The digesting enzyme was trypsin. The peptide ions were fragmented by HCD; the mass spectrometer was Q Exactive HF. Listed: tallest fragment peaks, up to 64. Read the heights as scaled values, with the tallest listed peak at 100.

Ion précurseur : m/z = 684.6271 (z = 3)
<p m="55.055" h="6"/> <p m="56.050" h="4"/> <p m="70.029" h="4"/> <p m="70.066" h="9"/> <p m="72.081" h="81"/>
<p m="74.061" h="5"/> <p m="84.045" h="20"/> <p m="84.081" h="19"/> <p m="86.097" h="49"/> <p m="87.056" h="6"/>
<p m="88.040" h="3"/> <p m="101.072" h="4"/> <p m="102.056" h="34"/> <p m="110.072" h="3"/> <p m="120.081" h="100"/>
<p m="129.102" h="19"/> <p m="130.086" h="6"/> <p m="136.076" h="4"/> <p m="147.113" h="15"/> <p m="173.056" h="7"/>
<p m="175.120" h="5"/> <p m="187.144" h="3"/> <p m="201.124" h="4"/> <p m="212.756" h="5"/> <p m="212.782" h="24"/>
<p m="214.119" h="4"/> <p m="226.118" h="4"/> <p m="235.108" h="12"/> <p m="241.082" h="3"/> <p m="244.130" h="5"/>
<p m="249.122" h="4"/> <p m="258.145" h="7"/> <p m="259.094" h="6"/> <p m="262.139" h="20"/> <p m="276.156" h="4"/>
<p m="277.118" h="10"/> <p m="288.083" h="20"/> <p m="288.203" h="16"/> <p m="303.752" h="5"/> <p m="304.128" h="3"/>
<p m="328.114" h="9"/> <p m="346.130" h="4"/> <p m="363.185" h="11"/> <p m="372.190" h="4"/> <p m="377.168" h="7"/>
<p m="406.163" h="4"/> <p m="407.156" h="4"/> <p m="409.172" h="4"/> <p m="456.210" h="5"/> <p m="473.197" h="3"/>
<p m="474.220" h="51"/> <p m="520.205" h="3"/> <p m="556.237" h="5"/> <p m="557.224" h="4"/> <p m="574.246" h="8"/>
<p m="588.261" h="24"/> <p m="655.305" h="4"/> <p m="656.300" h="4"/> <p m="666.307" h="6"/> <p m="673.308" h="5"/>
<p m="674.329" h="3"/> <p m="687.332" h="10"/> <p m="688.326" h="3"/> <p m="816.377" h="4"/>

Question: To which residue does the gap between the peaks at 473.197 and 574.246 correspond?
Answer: Observed difference: 101.049. Matching residue: threonine (T). Residue mass: 101.048.

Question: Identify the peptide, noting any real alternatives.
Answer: KDDNTVDGDFEEVNPDDK (confidence 0.99)

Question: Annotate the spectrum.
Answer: imm F (120.081) | imm V (72.081) | y4+ (474.220) | imm E (102.056) | y5+ (588.261) | imm E-H2O (84.045) | int DGD (288.083) | y2+ (262.139) | imm K-NH3 (84.081) | y1-H2O+ (129.102) | y1+ (147.113) | y6+ (687.332) | int FE (277.118) | imm P (70.066) | int PDD (328.114) | b5+ (574.246) | y3+ (377.168) | int DG (173.056) | imm N (87.056) | int EE (259.094) | y1-NH3+ (130.086) | b5-H2O+ (556.237) | b6+ (673.308) | b2+ (244.130) | y4-H2O+ (456.210) | y1++ (74.061) | int VN (214.119) | int FEE (406.163) | int TV (201.124) | b6-H2O+ (655.305) | b2-H2O+ (226.118) | b5-NH3+ (557.224) | y7+ (816.377) | int FE-CO (249.122) | b6-NH3+ (656.300) | int EE-H2O (241.082) | imm D (88.040) | b4+ (473.197)

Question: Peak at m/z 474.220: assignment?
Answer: It is y4+ at m/z 474.220: the last 4 residues (PDDK), charge 1+.

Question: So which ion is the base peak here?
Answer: The identity of the m/z 120.081 peak is imm F: the immonium ion of phenylalanine.